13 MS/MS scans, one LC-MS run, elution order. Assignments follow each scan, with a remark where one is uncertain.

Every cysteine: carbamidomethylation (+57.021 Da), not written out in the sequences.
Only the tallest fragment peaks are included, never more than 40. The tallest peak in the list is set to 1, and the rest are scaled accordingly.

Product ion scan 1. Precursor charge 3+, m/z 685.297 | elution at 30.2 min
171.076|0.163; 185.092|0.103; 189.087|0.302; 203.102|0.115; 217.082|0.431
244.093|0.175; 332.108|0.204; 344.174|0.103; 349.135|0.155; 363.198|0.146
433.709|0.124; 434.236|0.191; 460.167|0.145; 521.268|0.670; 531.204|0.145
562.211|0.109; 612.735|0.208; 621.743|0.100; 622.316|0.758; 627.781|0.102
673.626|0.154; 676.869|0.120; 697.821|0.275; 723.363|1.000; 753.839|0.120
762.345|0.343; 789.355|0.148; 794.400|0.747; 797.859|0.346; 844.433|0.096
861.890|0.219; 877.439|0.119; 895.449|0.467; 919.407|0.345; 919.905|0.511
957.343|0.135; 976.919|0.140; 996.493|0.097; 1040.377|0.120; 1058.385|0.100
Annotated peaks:
- 363.198: y3 +TSR
- 434.236: y4 +A
- 521.268: y5 +S
- 622.316: y6 +T
- 723.363: y7 +T
- 794.400: y8 +A
- 895.449: y9 +T
- 996.493: y10 +T
- 762.345: y15 2+
- 797.859: y16 2+ +A
- 861.890: y17 2+ +Q
- 919.407: y18 2+ +D
- 976.919: y19 2+ +D
- 217.082: b2 +TD
- 332.108: b3 +D
- 460.167: b4 +Q
- 531.204: b5 +A
- 957.343: b9
- 1058.385: b10 +T
- 877.439: y9-H2O
- 789.355: y16-NH3 2+
- 1040.377: b10-H2O
- 189.087: a2
- 185.092: internal-TT-H2O
- 203.102: internal-TT
- 244.093: internal-DQ
- 919.905: y18 2+ isotope
ID: TDDQAESTSTTTATTSATSR + a sodium ion in place of a proton (+21.982 Da) (site open) (probable, 90%)
Measured neutral mass: 2052.869 Da

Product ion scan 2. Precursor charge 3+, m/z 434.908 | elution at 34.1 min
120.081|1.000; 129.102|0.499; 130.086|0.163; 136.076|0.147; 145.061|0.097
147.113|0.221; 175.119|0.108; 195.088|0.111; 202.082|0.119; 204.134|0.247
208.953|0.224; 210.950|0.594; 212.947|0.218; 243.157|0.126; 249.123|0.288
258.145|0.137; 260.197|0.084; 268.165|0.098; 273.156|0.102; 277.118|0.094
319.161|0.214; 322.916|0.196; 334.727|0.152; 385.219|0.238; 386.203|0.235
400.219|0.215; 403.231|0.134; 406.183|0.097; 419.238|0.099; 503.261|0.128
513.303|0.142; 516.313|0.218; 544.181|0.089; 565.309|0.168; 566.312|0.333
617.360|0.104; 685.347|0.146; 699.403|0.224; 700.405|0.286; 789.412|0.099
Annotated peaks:
- 147.113: y1 +K
- 403.231: y3 +QQ
- 516.313: y4 +L
- 617.360: y5 +T
- 789.412: y7 +GD
- 400.219: b4
- 513.303: b5 +I
- 685.347: b7 +GD
- 129.102: y1-H2O
- 130.086: y1-NH3
- 258.145: y2-NH3
- 385.219: y3-H2O
- 386.203: y3-NH3
ID: KVDGIGDTLQQK as its M+1 isotope (confident, 99%)
Calculated monoisotopic mass: 1300.6987 Da; From protein: Uncharacterized protein (NAB2_0709, A0AAW3RGC6); Measured neutral mass: 1301.702 Da (M+1 peak); Order not fixed by the main ion series: K1-G4, G6-D7

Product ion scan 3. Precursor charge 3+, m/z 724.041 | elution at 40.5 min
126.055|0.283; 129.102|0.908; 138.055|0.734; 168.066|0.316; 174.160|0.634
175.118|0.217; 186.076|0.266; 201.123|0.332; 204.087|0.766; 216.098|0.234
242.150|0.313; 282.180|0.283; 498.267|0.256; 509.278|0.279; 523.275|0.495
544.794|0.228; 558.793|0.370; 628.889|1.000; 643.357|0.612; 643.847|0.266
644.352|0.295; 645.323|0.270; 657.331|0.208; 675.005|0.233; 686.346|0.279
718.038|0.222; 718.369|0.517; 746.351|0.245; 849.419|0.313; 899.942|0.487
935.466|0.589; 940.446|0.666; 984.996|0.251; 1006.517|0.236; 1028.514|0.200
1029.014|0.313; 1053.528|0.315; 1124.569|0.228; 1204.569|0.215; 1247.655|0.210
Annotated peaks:
- 940.446: y8
- 1053.528: y9 +L
- 1124.569: y10 +A
- 849.419: y15 2+
- 899.942: y16 2+ +T
- 935.466: y17 2+ +A
- 984.996: y18 2+ +V
- 1028.514: y19 2+ +S
- 201.123: b2 +LS
- 523.275: b10 2+
- 558.793: b11 2+ +A
- 643.847: b13 2+ +LG
- 129.102: y1-H2O
- 282.180: b3-H2O
- 718.038: precursor-NH3 3+
- 242.150: internal-ALG
- 644.352: b13 2+ isotope
- 718.369: precursor-NH3 3+ isotope
- 1029.014: y19 2+ isotope
ID: LSVATHELGHALGLEHENNK as its M+1 isotope (probable, 90%)
Calculated monoisotopic mass: 2168.0974 Da; Measured neutral mass: 2169.101 Da (M+1 peak); Order not fixed by the main ion series: H6-H10, L14-K20

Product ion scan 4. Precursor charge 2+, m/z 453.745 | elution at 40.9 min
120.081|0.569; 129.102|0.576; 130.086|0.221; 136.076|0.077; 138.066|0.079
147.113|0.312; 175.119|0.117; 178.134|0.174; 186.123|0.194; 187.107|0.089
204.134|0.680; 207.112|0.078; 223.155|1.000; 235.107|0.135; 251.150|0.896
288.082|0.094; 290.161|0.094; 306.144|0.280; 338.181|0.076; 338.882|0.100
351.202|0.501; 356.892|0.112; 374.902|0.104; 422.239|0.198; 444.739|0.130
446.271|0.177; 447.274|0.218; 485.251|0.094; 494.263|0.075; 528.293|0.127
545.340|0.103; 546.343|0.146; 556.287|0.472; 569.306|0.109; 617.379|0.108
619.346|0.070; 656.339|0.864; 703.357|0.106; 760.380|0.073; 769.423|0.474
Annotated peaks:
- 147.113: y1 +K
- 204.134: y2 +G
- 351.202: y3 +F
- 422.239: y4 +A
- 569.306: y5 +F
- 656.339: y6 +S
- 769.423: y7 +L
- 251.150: b2 +HL
- 338.181: b3 +S
- 485.251: b4 +F
- 556.287: b5 +A
- 703.357: b6 +F
- 760.380: b7 +G
- 129.102: y1-H2O
- 130.086: y1-NH3
- 186.123: y2-H2O
- 187.107: y2-NH3
- 223.155: a2
- 528.293: a5
- 444.739: precursor-H2O 2+
- 207.112: internal-SF-CO
- 235.107: internal-SF
- 306.144: internal-SFA
- 120.081: immonium F
ID: HLSFAFGK (confident, 99%)
Calculated monoisotopic mass: 905.4759 Da; Measured neutral mass: 905.475 Da; Order not fixed by the main ion series: none

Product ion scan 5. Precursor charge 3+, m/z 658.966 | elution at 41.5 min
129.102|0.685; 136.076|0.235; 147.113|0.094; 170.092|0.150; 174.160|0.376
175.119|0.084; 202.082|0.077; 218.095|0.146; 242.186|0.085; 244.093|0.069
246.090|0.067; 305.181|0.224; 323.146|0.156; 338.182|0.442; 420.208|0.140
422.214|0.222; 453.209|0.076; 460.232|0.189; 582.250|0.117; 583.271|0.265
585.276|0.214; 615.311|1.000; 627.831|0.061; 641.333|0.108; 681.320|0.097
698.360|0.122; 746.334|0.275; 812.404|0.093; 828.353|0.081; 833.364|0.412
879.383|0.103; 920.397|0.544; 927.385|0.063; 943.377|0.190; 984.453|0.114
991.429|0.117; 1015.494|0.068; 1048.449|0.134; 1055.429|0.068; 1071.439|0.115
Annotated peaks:
- 147.113: y1 +K
- 305.181: y3 +GT
- 420.208: y4 +D
- 583.271: y5 +Y
- 746.334: y6 +Y
- 833.364: y7 +S
- 920.397: y8 +S
- 991.429: y9 +A
- 1048.449: y10 +G
- 582.250: y11 2+ +N[Deamidated]
- 323.146: b3 +GQH
- 422.214: b4 +V
- 585.276: b5 +Y
- 698.360: b6 +L
- 812.404: b7 +N
- 984.453: b9 +N[Deamidated]G
- 129.102: y1-H2O
- 244.093: internal-N[Deamidated]GA
- 136.076: immonium Y
ID: GQHVYLNN[Deamidated]GASSYYDGTK (probable, 90%)
Calculated monoisotopic mass: 1973.8755 Da; Measured neutral mass: 1973.876 Da; Order not fixed by the main ion series: G1-H3, G16-T17

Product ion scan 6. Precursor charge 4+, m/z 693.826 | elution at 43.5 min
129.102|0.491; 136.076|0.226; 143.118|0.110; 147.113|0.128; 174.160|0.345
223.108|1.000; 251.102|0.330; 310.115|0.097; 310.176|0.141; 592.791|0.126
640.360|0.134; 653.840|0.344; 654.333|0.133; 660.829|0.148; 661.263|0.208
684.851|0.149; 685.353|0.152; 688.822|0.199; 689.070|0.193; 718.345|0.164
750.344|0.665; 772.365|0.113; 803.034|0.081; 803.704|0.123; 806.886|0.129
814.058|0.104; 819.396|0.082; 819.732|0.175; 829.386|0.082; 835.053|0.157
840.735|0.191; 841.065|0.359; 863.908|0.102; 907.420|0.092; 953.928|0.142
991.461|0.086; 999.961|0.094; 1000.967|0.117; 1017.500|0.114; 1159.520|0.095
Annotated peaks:
- 147.113: y1 +K
- 310.176: y2 +Y
- 592.791: y10 2+
- 750.344: y13 2+ +DAE
- 806.886: y14 2+ +I
- 863.908: y15 2+ +N
- 907.420: y16 2+ +S
- 999.961: y18 2+ +AN
- 803.034: y22 3+
- 840.735: y23 3+ +L
- 251.102: b2 +SY
- 772.365: b7
- 129.102: y1-H2O
- 718.345: y13-CH4SO 2+
- 223.108: a2
- 688.822: precursor-H2O 4+
- 689.070: precursor-NH3 4+
- 310.115: internal-GDH
- 136.076: immonium Y
- 841.065: y23 3+ isotope
ID: SYLGDHVANSNIDAEGDRTM[Oxidation]NLAYK as its M+2 isotope (probable, 90%)
Calculated monoisotopic mass: 2769.2664 Da; Measured neutral mass: 2771.275 Da (M+2 peak); Order not fixed by the main ion series: S1-Y2, G4-V7, A8-N9, D13-E15, G16-A23

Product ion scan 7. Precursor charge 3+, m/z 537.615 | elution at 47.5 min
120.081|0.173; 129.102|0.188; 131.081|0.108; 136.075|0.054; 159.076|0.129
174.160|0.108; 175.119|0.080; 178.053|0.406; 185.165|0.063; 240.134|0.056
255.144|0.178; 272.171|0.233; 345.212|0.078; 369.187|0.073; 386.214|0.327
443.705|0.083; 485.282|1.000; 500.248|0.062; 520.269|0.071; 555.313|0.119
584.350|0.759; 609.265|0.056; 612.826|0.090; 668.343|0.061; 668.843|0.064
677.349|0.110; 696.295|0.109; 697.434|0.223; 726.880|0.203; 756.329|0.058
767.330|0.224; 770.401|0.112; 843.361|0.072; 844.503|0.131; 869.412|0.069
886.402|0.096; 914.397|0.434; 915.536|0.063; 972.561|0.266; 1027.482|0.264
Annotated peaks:
- 175.119: y1 +R
- 272.171: y2 +P
- 386.214: y3 +N
- 485.282: y4 +V
- 584.350: y5 +V
- 697.434: y6 +L
- 844.503: y7 +F
- 915.536: y8 +A
- 972.561: y9 +G
- 555.313: y10 2+ +H
- 612.826: y11 2+ +D
- 677.349: y12 2+ +E
- 726.880: y13 2+ +V
- 770.401: y14 2+ +S
- 159.076: b2 +AS
- 696.295: b7
- 767.330: b8 +A
- 914.397: b9 +F
- 1027.482: b10 +L
- 255.144: y2-NH3
- 369.187: y3-NH3
- 668.343: y12-H2O 2+
- 240.134: b3-H2O
- 131.081: a2
- 886.402: a9
- 120.081: immonium F
- 668.843: y12-H2O 2+ isotope
ID: ASVEDHGAFLVVNPR (confident, 99%)
Calculated monoisotopic mass: 1609.8213 Da; Measured neutral mass: 1609.823 Da; Order not fixed by the main ion series: none

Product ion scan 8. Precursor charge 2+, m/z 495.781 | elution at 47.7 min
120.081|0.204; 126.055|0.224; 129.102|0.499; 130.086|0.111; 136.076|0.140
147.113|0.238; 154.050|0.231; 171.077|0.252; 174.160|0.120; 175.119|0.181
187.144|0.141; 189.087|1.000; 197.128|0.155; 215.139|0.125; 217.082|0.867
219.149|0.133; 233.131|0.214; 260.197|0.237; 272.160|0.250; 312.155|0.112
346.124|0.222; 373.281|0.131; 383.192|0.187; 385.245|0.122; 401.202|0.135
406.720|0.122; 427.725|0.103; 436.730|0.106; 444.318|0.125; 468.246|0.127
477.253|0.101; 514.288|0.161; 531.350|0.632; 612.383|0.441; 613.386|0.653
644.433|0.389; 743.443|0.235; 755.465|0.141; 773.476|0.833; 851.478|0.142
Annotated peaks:
- 147.113: y1 +K
- 260.197: y2 +I
- 373.281: y3 +L
- 444.318: y4 +A
- 531.350: y5 +S
- 644.433: y6 +I
- 773.476: y7 +E
- 217.082: b2 +SE
- 346.124: b3 +E
- 129.102: y1-H2O
- 130.086: y1-NH3
- 755.465: y7-H2O
- 189.087: a2
- 272.160: internal-ISA
- 385.245: internal-ISAL
- 401.202: internal-EISA
ID: SEEISALIK as its M+1 isotope (confident, 99%)
Calculated monoisotopic mass: 988.5441 Da; Measured neutral mass: 989.547 Da (M+1 peak); Order not fixed by the main ion series: S1-E2

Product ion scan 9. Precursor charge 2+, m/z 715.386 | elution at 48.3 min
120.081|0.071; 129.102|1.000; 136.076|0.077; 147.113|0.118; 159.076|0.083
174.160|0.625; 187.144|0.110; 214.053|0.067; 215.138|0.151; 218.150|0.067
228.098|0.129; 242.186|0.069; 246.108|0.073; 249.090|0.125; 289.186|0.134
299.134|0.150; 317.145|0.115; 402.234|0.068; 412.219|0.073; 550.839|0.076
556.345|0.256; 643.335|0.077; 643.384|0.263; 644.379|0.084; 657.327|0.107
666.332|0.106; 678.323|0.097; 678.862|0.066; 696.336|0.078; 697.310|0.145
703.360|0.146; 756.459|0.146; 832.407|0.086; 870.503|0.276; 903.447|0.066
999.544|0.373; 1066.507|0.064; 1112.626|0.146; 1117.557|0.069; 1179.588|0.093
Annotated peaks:
- 147.113: y1 +K
- 218.150: y2 +A
- 289.186: y3 +A
- 556.345: y6 +PAV
- 756.459: y8 +LS
- 870.503: y9 +N
- 999.544: y10 +E
- 1112.626: y11 +L
- 159.076: b2 +TG
- 246.108: b3 +S
- 317.145: b4 +A
- 129.102: y1-H2O
- 228.098: b3-H2O
- 299.134: b4-H2O
- 412.219: b5-H2O
ID: TGSALENLSPAVAAK as its M+1 isotope (probable, 90%)
Calculated monoisotopic mass: 1427.7620 Da; Measured neutral mass: 1428.757 Da (M+1 peak); Order not fixed by the main ion series: T1-G2, L8-S9, P10-V12

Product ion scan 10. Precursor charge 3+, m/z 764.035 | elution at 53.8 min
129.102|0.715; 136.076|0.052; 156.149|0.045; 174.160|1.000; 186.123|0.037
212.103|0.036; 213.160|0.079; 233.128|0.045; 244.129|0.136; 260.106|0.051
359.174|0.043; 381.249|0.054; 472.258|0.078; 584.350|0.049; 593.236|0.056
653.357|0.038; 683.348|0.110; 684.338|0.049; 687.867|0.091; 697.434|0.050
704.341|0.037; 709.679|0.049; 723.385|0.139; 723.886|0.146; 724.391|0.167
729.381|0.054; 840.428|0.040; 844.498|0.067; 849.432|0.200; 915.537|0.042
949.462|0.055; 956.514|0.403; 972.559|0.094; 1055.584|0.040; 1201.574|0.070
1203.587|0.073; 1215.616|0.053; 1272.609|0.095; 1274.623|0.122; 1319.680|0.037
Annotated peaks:
- 584.350: y5
- 697.434: y6 +L
- 844.498: y7 +F
- 915.537: y8 +A
- 972.559: y9 +G
- 849.432: y16 2+
- 709.679: y19 3+ +PNW[Dioxidation]
- 593.236: b4
- 840.428: y16-H2O 2+
- 949.462: y17-H2O 2+
- 233.128: a2
- 136.076: immonium Y
ID: YPNW[Dioxidation]SASVEDHGAFLVVNPR (unlikely, 35%) or anything else (likely, 65%)
Measured neutral mass: 2289.083 Da

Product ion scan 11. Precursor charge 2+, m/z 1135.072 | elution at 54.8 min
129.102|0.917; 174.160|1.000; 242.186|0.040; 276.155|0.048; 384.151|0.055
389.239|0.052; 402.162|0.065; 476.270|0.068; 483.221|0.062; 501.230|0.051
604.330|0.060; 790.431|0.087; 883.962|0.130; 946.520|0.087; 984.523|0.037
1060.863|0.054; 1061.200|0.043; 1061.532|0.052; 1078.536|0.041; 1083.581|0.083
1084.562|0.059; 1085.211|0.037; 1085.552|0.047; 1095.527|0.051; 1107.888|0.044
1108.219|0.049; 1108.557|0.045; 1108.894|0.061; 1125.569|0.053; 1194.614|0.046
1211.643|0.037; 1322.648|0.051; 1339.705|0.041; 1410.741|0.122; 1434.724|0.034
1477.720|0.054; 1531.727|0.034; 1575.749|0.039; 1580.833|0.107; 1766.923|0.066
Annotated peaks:
- 276.155: y2 +EK
- 389.239: y3 +I
- 476.270: y4 +S
- 604.330: y5 +Q
- 790.431: y7 +SV
- 946.520: y9 +GV
- 1083.581: y10 +H
- 1211.643: y11 +Q
- 1339.705: y12 +Q
- 1410.741: y13 +A
- 1580.833: y15 +GL
- 1766.923: y16 +W
- 883.962: y16 2+
- 402.162: b4
- 501.230: b5 +V
- 1477.720: b14
- 129.102: y1-H2O
- 1194.614: y11-NH3
- 384.151: b4-H2O
- 483.221: b5-H2O
- 1125.569: precursor-NH3 2+
ID: ANDTVWGLAQQHGVSVQSIEK as its M+2 isotope (confident, 99%)
Calculated monoisotopic mass: 2266.1342 Da; Measured neutral mass: 2268.129 Da (M+2 peak); Order not fixed by the main ion series: A1-T4, G7-L8, G13-V14, S15-V16, E20-K21

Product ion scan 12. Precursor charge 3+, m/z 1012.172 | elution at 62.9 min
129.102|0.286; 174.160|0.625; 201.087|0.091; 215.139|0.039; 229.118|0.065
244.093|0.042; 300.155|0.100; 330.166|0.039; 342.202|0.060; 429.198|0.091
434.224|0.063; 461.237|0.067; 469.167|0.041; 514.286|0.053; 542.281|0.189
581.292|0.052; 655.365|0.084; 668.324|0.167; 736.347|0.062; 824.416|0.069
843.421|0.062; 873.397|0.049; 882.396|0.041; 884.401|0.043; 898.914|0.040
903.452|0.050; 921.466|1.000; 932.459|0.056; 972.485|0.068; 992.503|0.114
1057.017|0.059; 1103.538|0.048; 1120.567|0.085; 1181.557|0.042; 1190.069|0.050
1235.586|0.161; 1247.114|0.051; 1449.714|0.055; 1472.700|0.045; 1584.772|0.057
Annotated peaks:
- 434.224: y4
- 581.292: y5 +F
- 668.324: y6 +S
- 824.416: y8 +GV
- 921.466: y9 +P
- 461.237: y9 2+
- 992.503: y10 +A
- 1120.567: y11 +Q
- 1235.586: y12 +D
- 1449.714: y14 +TL
- 1190.069: y22 2+
- 201.087: b2 +AE
- 300.155: b3 +V
- 429.198: b4 +E
- 542.281: b5 +L
- 655.365: b6 +I
- 736.347: b13 2+
- 1584.772: b14 +I
- 843.421: b15 2+ +T
- 1057.017: b19 2+
- 129.102: y1-H2O
- 1103.538: y11-NH3
- 1181.557: y22-NH3 2+
- 514.286: a5
- 215.139: internal-IT
- 229.118: internal-EV
- 244.093: internal-QD
- 330.166: internal-DIT
- 342.202: internal-VEL
ID: AEVELIQDDTNKDITLDQAPGVSFGTEK as its M+1 isotope (confident, 99%)
Calculated monoisotopic mass: 3032.4826 Da; From protein: Extracellular protein (JH395_14085, A0A0G9FCV7); Measured neutral mass: 3033.494 Da (M+1 peak); Order not fixed by the main ion series: A1-E2, Q7-D13, G21-V22, G25-K28

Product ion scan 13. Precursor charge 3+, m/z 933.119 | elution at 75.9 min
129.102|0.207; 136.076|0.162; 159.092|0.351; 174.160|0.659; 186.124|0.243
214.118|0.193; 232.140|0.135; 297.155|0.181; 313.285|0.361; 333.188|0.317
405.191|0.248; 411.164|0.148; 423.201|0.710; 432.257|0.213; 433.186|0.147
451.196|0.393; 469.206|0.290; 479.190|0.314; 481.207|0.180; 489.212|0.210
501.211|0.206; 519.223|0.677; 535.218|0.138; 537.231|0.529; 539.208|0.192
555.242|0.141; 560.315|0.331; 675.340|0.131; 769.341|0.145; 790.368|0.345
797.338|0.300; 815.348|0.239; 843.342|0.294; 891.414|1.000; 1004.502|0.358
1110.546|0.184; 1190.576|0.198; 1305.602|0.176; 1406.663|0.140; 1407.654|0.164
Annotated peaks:
- 232.140: y2 +GR
- 333.188: y3 +T
- 432.257: y4 +V
- 560.315: y6 +GA
- 675.340: y7 +D
- 790.368: y8 +D
- 891.414: y9 +T
- 1004.502: y10 +L
- 1190.576: y11 +W
- 1305.602: y12 +D
- 1406.663: y13 +T
- 214.118: b2 +NV
- 297.155: b3-H2O
- 1110.546: b11-H2O
- 186.124: a2
- 136.076: immonium Y
- 159.092: immonium W
ID: NVTVDEVNGTVVYTDWLTDDGAVTGR as its M+1 isotope (probable, 90%)
Calculated monoisotopic mass: 2795.3250 Da; Measured neutral mass: 2796.335 Da (M+1 peak); Order not fixed by the main ion series: N1-V2, T3-Y13, G21-A22, G25-R26

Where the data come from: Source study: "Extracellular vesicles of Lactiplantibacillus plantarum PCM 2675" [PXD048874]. Recorded for this sample: organism: Lactiplantibacillus plantarum; strain: PCM 2675; material: extracellular vesicles; medium: MRS agar. enzyme=trypsin. The instrument was Q Exactive HF.